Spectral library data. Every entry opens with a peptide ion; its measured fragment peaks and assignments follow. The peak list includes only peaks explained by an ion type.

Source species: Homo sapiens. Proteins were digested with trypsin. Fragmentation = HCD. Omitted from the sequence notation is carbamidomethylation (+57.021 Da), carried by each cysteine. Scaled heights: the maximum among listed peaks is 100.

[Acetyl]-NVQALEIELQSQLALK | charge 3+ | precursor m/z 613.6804
129.102 [9] [y(1)-H2O]
130.086 [12] [y(1)-NH3]
147.113 [17] [y(1)]
185.128 [25] [int. AL]
200.103 [9] [int. QA]
215.139 [12] [int. LE-CO]
216.098 [10] [int. QS]
225.123 [10] [int. LE-H2O]
228.134 [32] [a(2)]
238.119 [30] [b(2)-H2O]
242.149 [20] [int. LQ]
243.134 [36] [int. LE]
256.129 [23] [b(2)]
260.197 [18] [y(2)]
313.187 [13] [int. QAL]
331.234 [24] [y(3)]
384.187 [45] [b(3)]
400.220 [9] [int. SQLA]
437.214 [5] [b(4)-H2O]
442.230 [15] [int. QALE]
444.319 [13] [y(4)]
450.780 [4] [y(8)²⁺]
455.225 [67] [b(4)]
568.309 [53] [b(5)]
572.378 [11] [y(5)]
659.409 [100] [y(6)]
679.339 [5] [b(6)-H2O]
697.350 [52] [b(6)]
769.455 [11] [y(7)-H2O]
770.443 [19] [y(7)-NH3]
787.467 [77] [y(7)]
810.436 [11] [b(7)]
900.551 [50] [y(8)]
1011.578 [10] [y(9)-H2O]
1029.595 [25] [y(9)]
P(correct): 99%

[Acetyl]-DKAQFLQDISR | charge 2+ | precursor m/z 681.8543
175.118 [7] [y(1)]
262.150 [12] [y(2)]
286.139 [67] [b(2)]
357.177 [49] [b(3)]
375.233 [10] [y(3)]
485.236 [7] [b(4)]
490.263 [12] [y(4)]
618.320 [35] [y(5)]
731.401 [44] [y(6)]
878.474 [68] [y(7)]
989.502 [11] [y(8)-NH3]
1006.528 [66] [y(8)]
1077.569 [100] [y(9)]
P(correct): 99%

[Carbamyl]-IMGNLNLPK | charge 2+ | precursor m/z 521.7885
104.053 [24] [immonium M]
129.102 [100] [a(1)]
130.086 [9] [y(1)-NH3]
147.112 [17] [y(1)]
157.097 [48] [b(1)]
183.149 [5] [int. LP-CO]
200.138 [3] [int. NL-CO]
211.143 [3] [int. LP]
226.154 [4] [y(2)-H2O]
228.134 [5] [int. NL]
244.165 [31] [y(2)]
288.136 [5] [b(2)]
303.111 [4] [int. MGN]
357.251 [5] [y(3)]
399.196 [4] [int. GNLN]
471.292 [6] [y(4)]
584.380 [5] [y(5)]
698.420 [6] [y(6)]
738.418 [5] [y(7)-NH3]
755.439 [46] [y(7)]
869.451 [4] [y(8)-NH3]
886.478 [36] [y(8)]
P(correct): 99%

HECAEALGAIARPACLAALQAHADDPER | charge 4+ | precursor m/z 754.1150
232.075 [4] [int. CA]
239.114 [14] [a(2)]
242.150 [5] [int. LQ]
249.098 [11] [b(2)-H2O]
267.108 [41] [b(2)]
361.119 [6] [int. ECA]
401.214 [100] [y(3)]
420.191 [11] [y(7)²⁺]
439.156 [6] [int. HADD]
516.242 [13] [y(4)]
627.220 [6] [b(5)]
631.266 [9] [y(5)]
698.254 [6] [b(6)]
702.304 [24] [y(6)]
804.374 [5] [b(15)²⁺]
839.363 [23] [y(7)]
860.912 [4] [b(16)²⁺]
861.417 [5] [b(16)²⁺ isotope]
871.745 [9] [b(25)³⁺]
896.432 [9] [b(17)²⁺]
910.397 [21] [y(8)]
916.444 [5] [y(26)³⁺]
931.955 [17] [b(18)²⁺]
939.396 [6] [b(9)]
988.505 [5] [b(19)²⁺]
1038.461 [10] [y(9)]
1052.533 [7] [b(20)²⁺]
1088.040 [5] [b(21)²⁺]
1102.063 [7] [y(21)²⁺]
P(correct): 99%